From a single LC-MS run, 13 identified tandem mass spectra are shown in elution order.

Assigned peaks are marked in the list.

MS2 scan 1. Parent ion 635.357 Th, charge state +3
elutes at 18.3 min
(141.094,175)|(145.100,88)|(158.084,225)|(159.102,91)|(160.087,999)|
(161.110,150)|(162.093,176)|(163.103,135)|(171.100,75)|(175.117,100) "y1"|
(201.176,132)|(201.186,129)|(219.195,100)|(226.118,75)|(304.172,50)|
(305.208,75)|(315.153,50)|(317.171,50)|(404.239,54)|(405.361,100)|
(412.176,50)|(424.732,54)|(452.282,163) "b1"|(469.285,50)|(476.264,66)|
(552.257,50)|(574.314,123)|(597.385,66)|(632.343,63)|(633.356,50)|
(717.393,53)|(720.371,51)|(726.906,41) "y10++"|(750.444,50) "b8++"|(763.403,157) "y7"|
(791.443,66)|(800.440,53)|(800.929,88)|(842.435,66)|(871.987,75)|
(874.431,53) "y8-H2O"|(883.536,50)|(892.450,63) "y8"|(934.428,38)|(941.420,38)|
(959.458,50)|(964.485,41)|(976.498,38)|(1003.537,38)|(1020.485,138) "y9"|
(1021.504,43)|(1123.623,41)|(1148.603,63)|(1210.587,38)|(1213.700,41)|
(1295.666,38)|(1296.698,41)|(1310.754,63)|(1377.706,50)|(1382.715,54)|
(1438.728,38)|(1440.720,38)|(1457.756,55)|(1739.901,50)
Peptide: [iTRAQ8plex]-FK[iTRAQ8plex]QESTVATER, 90%
Theoretical neutral mass: 1903.0624 Da
Backbone bonds with an ion: 6 of 10
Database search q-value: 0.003
Taxon: Mus musculus
Measured neutral mass: 1903.049 Da

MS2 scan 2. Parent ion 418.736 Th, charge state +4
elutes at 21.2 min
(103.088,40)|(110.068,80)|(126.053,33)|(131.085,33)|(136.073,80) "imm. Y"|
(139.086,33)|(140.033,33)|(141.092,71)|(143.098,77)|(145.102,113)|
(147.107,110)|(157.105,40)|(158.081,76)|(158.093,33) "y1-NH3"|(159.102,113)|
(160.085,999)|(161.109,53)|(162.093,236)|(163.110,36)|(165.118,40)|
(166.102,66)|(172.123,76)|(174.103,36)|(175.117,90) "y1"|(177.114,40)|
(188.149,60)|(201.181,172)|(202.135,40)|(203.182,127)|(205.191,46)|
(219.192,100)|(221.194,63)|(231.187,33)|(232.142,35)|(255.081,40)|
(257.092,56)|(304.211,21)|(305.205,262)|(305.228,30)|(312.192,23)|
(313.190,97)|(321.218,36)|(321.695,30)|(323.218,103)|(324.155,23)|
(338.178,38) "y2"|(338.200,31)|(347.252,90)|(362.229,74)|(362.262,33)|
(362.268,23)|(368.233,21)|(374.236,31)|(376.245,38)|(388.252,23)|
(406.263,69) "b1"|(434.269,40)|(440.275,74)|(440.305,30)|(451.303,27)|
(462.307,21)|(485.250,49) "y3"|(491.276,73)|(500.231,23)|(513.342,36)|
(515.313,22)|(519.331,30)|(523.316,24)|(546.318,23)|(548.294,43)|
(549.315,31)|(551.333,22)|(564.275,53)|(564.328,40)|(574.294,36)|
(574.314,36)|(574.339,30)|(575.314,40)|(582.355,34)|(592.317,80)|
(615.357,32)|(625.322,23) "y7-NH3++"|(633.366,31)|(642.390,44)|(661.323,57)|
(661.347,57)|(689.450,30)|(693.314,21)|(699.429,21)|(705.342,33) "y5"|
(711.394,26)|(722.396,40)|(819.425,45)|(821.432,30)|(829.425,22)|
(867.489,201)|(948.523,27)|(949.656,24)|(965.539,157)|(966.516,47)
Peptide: [iTRAQ8plex]-TK[iTRAQ8plex]EGYFYR, 90%
Theoretical neutral mass: 1670.9242 Da
Backbone bonds with an ion: 5 of 7
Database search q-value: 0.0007
Taxon: Mus musculus
Measured neutral mass: 1670.915 Da

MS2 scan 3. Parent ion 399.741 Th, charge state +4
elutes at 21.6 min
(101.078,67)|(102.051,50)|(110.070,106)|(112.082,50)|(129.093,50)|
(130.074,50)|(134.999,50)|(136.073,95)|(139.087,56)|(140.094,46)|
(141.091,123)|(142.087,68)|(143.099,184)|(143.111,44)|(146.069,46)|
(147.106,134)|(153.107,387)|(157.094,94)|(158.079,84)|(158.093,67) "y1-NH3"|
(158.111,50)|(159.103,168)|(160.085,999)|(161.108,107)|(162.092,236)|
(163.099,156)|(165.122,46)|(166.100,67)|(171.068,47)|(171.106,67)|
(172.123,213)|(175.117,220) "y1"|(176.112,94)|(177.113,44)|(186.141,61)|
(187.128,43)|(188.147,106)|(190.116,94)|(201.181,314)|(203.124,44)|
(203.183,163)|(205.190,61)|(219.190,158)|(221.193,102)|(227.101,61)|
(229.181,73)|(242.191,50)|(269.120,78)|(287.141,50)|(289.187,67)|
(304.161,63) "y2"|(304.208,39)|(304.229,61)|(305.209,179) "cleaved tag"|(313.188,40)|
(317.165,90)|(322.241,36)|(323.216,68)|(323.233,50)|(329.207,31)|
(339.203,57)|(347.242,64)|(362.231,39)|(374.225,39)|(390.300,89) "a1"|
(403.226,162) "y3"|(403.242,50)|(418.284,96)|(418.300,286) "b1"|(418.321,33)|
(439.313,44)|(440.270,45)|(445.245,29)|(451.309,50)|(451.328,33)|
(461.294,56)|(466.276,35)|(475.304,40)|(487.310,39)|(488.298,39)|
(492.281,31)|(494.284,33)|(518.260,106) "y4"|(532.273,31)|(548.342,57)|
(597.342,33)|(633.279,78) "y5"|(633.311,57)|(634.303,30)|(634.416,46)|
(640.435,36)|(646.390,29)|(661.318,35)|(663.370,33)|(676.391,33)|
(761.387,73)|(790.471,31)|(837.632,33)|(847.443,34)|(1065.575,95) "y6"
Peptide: [iTRAQ8plex]-LIK[iTRAQ8plex]DDVER, 90%
Theoretical neutral mass: 1594.9504 Da
Backbone bonds with an ion: 7 of 7
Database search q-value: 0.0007
Taxon: Mus musculus
Measured neutral mass: 1594.935 Da

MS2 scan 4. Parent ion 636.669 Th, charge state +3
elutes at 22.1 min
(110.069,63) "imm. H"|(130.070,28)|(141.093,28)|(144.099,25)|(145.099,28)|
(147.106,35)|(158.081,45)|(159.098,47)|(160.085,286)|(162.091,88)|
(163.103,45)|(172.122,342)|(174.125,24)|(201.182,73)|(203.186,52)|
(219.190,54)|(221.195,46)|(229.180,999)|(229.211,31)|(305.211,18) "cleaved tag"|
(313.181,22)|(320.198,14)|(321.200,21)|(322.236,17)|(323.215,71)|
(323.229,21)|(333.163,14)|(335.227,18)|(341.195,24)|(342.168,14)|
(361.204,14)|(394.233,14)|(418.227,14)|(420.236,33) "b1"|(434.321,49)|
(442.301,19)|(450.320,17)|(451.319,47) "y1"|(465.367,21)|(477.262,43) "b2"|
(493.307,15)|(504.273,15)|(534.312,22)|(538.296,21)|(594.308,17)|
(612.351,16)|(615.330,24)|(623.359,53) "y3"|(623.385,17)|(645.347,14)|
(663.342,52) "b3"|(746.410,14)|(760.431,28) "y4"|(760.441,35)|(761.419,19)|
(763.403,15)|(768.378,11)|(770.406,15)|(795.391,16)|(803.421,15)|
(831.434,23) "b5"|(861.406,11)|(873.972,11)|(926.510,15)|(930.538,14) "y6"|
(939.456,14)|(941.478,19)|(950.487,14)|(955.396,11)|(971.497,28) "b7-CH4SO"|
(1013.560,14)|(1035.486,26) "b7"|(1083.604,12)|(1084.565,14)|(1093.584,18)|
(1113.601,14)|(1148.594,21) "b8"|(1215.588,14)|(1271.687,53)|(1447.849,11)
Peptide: [iTRAQ8plex]-DGWPAM[Oxidation]GIHGDK[iTRAQ8plex], 90%
Theoretical neutral mass: 1906.9821 Da
Backbone bonds with an ion: 9 of 11
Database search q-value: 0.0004
Taxon: Mus musculus
Measured neutral mass: 1906.985 Da

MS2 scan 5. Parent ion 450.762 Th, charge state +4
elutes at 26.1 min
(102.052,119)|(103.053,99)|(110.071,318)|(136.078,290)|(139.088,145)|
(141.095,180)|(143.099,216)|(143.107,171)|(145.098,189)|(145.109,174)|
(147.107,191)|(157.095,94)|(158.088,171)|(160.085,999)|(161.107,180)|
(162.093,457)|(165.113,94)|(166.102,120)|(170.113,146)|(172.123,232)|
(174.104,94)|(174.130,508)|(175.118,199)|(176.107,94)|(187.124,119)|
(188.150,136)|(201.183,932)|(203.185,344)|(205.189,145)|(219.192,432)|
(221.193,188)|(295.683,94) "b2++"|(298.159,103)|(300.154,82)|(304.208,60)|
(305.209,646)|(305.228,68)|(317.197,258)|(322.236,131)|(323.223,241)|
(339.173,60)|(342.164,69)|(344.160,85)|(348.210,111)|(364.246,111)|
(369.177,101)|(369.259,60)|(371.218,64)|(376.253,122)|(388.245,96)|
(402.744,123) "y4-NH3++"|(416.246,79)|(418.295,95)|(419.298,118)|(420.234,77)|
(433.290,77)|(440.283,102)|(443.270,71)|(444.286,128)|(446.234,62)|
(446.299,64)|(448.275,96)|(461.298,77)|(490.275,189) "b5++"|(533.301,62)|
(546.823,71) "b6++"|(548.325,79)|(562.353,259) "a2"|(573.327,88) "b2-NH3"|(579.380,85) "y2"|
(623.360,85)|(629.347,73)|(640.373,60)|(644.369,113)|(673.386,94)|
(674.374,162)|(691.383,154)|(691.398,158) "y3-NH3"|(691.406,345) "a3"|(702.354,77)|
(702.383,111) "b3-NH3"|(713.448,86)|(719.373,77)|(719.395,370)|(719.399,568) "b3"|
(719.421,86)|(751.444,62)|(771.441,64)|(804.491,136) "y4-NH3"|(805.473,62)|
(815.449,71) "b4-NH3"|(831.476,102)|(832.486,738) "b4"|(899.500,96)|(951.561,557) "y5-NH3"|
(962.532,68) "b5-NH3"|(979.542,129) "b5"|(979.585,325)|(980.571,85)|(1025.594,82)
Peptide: [iTRAQ8plex]-REELFIEQK[iTRAQ8plex], 99%
Theoretical neutral mass: 1799.0403 Da
Backbone bonds with an ion: 6 of 8
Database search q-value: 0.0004
Taxon: Mus musculus
Measured neutral mass: 1799.019 Da

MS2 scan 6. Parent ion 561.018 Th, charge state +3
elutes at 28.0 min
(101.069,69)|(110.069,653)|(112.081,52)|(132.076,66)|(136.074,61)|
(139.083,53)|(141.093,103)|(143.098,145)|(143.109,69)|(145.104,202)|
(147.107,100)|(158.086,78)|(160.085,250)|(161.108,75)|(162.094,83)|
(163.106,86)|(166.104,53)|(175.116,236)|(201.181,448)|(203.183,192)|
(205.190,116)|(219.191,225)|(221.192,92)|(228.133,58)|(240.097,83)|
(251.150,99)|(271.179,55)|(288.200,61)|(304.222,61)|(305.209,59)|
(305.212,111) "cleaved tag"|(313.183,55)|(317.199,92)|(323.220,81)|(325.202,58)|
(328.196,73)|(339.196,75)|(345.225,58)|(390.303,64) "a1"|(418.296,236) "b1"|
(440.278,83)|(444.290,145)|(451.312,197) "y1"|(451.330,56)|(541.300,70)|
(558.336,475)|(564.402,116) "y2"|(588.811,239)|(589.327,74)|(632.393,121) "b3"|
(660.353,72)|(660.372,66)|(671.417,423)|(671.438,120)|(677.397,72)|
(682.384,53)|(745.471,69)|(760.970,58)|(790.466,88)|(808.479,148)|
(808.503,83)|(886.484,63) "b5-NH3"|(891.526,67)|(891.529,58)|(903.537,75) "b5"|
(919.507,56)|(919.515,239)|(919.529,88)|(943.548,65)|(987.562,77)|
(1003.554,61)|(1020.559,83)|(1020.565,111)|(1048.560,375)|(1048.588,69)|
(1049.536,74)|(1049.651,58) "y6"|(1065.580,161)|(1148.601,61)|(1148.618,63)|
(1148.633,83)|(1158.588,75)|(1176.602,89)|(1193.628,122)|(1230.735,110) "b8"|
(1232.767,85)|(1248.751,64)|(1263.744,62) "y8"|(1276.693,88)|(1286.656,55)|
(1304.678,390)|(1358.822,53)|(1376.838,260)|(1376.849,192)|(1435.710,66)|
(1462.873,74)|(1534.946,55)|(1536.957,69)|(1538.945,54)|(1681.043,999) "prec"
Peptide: [iTRAQ8plex]-LVDRDTLLK[iTRAQ8plex], 90%
Theoretical neutral mass: 1680.0395 Da
Backbone bonds with an ion: 5 of 8
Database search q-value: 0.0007
Taxon: Mus musculus
Measured neutral mass: 1680.032 Da

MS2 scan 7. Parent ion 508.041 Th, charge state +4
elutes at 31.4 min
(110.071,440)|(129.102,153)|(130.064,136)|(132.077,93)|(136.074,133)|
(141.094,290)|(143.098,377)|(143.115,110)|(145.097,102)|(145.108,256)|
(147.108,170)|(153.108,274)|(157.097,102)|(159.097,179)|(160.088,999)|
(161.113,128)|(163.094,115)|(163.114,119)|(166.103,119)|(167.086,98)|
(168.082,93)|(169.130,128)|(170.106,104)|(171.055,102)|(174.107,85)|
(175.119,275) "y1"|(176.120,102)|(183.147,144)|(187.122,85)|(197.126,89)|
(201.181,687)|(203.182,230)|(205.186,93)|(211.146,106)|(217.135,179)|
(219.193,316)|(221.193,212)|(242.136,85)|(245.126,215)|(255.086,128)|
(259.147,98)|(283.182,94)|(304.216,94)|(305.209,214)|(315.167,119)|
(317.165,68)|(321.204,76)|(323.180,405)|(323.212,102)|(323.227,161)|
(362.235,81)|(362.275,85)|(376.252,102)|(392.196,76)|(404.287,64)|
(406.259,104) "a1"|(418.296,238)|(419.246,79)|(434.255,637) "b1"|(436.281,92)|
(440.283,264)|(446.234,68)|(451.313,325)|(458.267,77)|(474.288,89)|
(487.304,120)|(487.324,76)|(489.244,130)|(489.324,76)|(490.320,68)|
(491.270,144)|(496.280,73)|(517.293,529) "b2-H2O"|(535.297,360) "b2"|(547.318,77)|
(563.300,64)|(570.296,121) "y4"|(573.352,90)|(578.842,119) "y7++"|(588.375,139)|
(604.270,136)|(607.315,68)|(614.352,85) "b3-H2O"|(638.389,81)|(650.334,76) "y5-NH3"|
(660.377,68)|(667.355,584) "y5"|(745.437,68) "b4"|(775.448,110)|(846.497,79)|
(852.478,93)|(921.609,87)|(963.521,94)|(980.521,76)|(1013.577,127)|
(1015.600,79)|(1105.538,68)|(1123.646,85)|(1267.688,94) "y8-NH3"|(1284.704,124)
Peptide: [iTRAQ8plex]-ETPLQGK[iTRAQ8plex]PFFTR, 99%
Theoretical neutral mass: 2028.1618 Da
Backbone bonds with an ion: 7 of 11
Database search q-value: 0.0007
Taxon: Mus musculus
Measured neutral mass: 2028.135 Da

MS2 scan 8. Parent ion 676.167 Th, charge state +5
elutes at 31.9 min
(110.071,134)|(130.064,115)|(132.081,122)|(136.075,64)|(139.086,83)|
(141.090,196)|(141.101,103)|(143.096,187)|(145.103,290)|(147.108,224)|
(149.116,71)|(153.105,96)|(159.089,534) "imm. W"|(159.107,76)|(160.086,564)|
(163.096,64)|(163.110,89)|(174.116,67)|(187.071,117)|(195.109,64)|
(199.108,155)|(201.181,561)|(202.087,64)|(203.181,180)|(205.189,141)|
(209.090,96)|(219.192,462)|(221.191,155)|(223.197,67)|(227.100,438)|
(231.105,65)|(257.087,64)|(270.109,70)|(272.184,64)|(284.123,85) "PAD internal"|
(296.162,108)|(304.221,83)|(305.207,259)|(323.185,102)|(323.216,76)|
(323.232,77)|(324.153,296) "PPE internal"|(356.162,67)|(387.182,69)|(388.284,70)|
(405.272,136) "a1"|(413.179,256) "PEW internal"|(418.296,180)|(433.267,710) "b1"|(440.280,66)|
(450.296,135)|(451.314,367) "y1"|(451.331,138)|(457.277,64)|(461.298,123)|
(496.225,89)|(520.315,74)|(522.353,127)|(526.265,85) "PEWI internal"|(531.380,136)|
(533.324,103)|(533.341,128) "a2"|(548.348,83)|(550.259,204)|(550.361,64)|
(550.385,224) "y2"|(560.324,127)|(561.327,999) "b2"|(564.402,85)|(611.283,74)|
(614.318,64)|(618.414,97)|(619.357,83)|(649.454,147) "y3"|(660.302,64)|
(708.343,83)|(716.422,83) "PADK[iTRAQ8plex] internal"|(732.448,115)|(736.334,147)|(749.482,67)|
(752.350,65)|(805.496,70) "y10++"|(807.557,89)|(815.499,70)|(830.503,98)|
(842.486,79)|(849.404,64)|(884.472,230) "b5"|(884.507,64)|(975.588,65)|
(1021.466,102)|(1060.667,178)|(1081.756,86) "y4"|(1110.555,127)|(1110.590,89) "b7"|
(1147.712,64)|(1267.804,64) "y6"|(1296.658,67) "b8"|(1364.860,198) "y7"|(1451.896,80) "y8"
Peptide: [iTRAQ8plex]-QQPPEPEWIGDGEGTSPADK[iTRAQ8plex]VVK[iTRAQ8plex], 99%
Theoretical neutral mass: 3375.8079 Da
Backbone bonds with an ion: 13 of 22
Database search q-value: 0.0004
Taxon: Mus musculus
Measured neutral mass: 3375.799 Da

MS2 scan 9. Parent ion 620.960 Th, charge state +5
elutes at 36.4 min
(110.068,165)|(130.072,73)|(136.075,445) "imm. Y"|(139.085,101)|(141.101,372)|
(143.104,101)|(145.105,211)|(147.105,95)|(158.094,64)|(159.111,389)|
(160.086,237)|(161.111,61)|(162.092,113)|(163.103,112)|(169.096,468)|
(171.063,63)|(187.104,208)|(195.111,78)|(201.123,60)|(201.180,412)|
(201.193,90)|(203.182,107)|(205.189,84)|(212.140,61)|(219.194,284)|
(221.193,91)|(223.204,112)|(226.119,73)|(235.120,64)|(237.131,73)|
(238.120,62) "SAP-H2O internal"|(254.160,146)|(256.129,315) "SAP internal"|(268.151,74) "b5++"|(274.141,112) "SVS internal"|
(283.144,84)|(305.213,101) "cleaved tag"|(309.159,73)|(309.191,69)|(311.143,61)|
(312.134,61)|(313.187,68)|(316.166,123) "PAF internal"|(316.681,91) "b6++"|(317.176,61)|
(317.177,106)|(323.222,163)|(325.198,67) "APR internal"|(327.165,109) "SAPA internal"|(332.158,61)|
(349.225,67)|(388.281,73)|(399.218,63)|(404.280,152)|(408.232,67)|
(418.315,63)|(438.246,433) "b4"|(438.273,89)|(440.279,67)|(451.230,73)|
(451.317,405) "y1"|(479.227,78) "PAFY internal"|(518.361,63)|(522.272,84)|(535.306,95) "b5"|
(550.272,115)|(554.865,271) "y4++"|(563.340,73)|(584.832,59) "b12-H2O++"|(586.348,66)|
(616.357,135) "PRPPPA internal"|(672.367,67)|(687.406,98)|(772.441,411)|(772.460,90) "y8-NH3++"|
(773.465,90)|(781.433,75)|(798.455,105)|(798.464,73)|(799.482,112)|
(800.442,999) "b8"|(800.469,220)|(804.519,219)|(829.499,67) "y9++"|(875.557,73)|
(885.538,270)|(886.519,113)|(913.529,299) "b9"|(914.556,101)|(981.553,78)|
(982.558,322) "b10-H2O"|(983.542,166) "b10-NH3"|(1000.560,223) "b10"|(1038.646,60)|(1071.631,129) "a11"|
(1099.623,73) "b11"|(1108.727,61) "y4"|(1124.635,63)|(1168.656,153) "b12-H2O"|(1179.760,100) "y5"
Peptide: [Acetyl]-AAPRPPPAISVSVSAPAFYAPQK[iTRAQ8plex]K[iTRAQ8plex], 90%
Theoretical neutral mass: 3099.7694 Da
Backbone bonds with an ion: 11 of 23
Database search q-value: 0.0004
Taxon: Mus musculus
Measured neutral mass: 3099.764 Da

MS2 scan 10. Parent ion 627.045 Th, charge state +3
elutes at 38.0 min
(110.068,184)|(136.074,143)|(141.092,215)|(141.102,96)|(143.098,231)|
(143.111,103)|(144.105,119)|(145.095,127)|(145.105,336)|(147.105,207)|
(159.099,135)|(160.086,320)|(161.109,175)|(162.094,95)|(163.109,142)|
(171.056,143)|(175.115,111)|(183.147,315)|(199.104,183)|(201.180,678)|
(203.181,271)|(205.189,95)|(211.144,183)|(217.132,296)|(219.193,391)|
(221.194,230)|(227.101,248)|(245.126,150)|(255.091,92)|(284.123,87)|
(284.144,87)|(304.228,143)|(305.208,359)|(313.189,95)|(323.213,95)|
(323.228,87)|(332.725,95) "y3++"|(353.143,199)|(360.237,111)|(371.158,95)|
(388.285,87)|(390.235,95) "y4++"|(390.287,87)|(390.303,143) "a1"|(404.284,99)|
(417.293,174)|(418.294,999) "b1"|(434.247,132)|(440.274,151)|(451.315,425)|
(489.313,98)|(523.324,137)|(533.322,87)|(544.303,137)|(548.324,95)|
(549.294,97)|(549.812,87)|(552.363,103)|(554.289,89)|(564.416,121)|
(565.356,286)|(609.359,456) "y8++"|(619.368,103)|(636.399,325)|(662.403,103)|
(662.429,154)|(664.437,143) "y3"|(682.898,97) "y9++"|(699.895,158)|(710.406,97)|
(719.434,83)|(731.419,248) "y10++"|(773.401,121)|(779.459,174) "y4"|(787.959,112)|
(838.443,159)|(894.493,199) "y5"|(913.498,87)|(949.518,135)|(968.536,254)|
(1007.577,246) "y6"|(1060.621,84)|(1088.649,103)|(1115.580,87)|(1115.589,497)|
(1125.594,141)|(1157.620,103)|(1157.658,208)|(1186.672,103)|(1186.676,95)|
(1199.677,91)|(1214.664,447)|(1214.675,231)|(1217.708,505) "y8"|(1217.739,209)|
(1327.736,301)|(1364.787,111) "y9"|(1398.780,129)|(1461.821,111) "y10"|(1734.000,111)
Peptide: [iTRAQ8plex]-LPFPIIDDK[iTRAQ8plex]GR, 99%
Theoretical neutral mass: 1878.1188 Da
Backbone bonds with an ion: 7 of 10
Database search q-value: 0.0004
Taxon: Mus musculus
Measured neutral mass: 1878.113 Da

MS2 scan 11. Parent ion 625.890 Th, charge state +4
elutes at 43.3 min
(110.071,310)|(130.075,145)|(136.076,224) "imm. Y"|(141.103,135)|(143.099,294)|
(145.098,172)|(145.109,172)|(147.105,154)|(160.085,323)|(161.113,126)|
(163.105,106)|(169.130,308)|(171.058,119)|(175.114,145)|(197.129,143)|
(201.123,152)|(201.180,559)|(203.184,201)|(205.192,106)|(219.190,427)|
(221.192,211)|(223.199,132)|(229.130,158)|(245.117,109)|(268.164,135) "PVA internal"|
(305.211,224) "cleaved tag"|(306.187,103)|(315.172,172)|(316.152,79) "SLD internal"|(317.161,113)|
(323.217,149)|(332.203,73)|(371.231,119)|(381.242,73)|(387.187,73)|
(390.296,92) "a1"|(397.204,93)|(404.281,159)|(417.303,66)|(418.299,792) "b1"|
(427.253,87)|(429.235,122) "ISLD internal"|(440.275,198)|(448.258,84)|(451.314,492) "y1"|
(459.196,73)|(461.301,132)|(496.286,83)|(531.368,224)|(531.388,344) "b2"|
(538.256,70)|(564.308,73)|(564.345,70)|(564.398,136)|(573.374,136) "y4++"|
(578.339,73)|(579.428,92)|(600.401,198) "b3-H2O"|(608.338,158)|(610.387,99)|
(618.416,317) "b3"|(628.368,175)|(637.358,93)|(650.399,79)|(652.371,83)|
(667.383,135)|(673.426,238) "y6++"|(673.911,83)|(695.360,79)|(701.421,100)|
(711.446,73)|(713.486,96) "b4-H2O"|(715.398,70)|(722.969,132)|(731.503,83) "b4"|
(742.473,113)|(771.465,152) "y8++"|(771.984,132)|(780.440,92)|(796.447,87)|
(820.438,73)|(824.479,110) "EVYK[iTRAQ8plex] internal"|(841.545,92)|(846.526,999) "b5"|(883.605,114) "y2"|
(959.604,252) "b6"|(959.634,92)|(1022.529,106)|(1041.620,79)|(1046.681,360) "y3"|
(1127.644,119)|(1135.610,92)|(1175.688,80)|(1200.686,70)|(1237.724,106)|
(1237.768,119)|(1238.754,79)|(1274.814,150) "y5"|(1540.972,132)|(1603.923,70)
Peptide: [iTRAQ8plex]-IISLDLPVAEVYK[iTRAQ8plex]K[iTRAQ8plex], 99%
Theoretical neutral mass: 2499.5444 Da
Backbone bonds with an ion: 12 of 13
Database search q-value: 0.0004
Taxon: Mus musculus
Measured neutral mass: 2499.531 Da

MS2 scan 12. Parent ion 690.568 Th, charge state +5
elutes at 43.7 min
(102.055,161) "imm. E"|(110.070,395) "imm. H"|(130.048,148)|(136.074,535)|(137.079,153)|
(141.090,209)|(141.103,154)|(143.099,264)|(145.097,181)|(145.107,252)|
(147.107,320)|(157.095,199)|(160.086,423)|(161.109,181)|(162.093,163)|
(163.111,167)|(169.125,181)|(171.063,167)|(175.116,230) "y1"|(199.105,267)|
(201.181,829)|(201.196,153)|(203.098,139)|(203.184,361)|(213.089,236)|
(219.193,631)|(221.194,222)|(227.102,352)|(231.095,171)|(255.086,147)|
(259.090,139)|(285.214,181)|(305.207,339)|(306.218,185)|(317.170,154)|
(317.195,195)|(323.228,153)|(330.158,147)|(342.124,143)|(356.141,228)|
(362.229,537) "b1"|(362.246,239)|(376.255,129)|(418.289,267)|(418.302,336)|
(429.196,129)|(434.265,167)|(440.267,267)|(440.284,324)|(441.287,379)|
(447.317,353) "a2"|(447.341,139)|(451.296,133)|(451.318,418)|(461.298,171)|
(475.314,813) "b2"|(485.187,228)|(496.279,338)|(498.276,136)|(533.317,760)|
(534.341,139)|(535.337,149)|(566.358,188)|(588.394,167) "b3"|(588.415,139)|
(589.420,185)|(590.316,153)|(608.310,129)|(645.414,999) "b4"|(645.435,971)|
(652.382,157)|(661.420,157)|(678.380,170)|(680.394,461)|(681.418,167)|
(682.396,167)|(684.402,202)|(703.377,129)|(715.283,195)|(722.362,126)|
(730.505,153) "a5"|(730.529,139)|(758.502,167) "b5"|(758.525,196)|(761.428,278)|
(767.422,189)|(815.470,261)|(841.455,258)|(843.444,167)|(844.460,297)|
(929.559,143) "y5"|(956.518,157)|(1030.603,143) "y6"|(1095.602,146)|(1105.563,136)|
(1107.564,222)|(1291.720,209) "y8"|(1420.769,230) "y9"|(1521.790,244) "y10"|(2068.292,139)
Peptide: [iTRAQ8plex]-GLLGLPEEETELDNLTEFNTAHNK[iTRAQ8plex]R, 90%
Theoretical neutral mass: 3447.8095 Da
Backbone bonds with an ion: 11 of 24
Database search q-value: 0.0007
Taxon: Mus musculus
Measured neutral mass: 3447.804 Da

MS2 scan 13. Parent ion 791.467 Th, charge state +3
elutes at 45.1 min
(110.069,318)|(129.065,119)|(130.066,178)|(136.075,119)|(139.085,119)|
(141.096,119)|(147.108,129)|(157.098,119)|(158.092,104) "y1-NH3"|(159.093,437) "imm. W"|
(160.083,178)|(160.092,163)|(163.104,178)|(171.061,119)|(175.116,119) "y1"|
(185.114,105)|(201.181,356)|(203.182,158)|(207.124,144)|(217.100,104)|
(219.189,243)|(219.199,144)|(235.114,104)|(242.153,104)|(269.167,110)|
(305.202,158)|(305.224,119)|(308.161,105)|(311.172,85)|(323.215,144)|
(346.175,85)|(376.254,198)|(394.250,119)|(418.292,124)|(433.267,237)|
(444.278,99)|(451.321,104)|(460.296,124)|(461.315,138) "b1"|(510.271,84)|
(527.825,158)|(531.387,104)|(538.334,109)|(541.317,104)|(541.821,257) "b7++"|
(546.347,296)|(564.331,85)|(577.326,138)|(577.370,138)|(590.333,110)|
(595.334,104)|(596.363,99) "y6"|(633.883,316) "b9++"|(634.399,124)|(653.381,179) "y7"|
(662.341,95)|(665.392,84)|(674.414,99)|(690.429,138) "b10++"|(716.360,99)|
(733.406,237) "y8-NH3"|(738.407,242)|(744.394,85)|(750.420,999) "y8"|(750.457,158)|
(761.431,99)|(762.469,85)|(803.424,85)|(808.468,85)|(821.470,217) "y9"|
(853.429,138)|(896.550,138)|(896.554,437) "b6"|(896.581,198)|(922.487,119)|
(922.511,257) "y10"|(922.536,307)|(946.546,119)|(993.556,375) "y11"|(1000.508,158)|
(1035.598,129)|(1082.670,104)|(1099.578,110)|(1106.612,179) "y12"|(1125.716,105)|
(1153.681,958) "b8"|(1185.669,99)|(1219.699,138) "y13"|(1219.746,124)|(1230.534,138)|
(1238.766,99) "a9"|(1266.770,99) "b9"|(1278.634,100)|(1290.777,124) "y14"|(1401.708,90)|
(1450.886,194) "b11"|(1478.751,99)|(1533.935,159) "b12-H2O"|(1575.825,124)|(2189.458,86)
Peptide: [iTRAQ8plex]-RPPALGWALLATAPGPGLGPR, 99%
Theoretical neutral mass: 2371.3795 Da
Backbone bonds with an ion: 12 of 20
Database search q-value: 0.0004
Taxon: Mus musculus
Measured neutral mass: 2371.379 Da

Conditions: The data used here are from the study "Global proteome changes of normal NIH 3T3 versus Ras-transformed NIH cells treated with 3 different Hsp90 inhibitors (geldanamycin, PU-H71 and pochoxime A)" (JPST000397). This sample is of Mus musculus origin. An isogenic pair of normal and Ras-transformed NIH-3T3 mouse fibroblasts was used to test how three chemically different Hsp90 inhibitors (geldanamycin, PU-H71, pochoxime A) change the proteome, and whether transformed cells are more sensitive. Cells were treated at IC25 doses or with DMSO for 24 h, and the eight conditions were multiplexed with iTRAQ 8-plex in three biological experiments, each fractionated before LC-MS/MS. Cleavage enzyme: trypsin. Instrument: TripleTOF 5600.